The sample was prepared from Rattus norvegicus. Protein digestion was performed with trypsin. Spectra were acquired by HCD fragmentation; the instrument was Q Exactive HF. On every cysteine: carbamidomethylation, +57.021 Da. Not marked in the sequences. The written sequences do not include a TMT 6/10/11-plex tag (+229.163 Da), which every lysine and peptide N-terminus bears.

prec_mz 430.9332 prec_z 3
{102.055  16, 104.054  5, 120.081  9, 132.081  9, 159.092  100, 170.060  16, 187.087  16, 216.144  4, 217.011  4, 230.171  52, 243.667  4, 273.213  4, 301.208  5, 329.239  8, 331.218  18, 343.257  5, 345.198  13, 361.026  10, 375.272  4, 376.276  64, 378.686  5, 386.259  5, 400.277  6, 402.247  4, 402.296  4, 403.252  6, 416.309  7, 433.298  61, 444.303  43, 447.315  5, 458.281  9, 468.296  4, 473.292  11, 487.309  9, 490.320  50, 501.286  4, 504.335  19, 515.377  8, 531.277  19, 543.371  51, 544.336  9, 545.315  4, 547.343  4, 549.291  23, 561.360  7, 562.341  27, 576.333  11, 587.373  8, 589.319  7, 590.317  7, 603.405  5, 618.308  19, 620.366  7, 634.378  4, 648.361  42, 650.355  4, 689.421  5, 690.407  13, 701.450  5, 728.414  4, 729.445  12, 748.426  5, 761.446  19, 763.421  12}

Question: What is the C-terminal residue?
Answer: K (lysine).

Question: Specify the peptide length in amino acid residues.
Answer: Length: 7 residues.

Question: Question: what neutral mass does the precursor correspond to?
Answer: Neutral mass = 3 × (m/z − 1.00728) = 1289.778 Da.

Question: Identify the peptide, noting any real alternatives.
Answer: TIVWEGK
Reliability: 99%

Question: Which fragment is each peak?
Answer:
159.09 imm. W
376.28 y1+
433.30 y2+
230.17 intact tag
543.37 b3+
444.30 b2+
562.34 y3+
331.22 b1+
102.06 imm. E
729.45 b4+
515.38 a3+
416.31 a2+
748.43 y4+
545.32 y3-NH3+

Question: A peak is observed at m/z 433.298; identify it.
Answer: The ion at m/z 433.298 is y2+, corresponding to the last 2 residues (GK), charge 1+.

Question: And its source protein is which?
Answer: GDP-mannose 4,6 dehydratase (Gmds, F7FFK9), residues 295 to 301.

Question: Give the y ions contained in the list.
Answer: y1, y2, y3 and y4.

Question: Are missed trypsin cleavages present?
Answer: Missed sites: 0.